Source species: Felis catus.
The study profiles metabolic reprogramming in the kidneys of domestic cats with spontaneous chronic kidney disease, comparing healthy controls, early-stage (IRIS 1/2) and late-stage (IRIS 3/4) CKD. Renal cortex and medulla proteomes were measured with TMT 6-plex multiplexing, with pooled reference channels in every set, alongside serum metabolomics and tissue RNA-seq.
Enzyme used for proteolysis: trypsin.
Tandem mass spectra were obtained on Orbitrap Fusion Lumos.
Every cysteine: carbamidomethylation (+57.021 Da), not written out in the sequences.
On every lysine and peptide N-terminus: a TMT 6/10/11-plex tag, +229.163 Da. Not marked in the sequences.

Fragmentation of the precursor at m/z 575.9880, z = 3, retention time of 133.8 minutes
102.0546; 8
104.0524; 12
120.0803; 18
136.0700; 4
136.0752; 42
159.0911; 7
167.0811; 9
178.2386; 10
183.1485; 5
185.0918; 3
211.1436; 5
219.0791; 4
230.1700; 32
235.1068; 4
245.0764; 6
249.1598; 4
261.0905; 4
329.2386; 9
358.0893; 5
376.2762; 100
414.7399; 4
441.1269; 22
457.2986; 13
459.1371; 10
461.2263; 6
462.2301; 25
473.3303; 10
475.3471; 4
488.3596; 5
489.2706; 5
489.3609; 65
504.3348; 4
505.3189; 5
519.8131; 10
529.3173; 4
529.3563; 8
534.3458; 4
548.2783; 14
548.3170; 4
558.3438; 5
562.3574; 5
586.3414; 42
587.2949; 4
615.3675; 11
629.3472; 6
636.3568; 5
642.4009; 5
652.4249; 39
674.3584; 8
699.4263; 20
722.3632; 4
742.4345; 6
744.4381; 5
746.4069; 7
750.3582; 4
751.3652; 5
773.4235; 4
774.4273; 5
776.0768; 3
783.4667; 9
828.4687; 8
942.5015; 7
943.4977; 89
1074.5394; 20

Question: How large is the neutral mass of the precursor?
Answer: 1724.942 Da, which is the difference m/z − 1.00728 multiplied by 3.

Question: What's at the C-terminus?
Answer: K, lysine.

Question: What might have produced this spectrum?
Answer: VQELEDMYLK
Certainty: 99%

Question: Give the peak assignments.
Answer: 102.0546 imm. E; 104.0524 imm. M; 136.0752 imm. Y; 230.1700 cleaved tag; 245.0764 int(ED); 329.2386 b1; 376.2762 y1; 457.2986 b2; 489.3609 y2; 558.3438 a3; 586.3414 b3; 652.4249 y3; 699.4263 b4; 783.4667 y4; 828.4687 b5; 943.4977 b6; 1074.5394 b7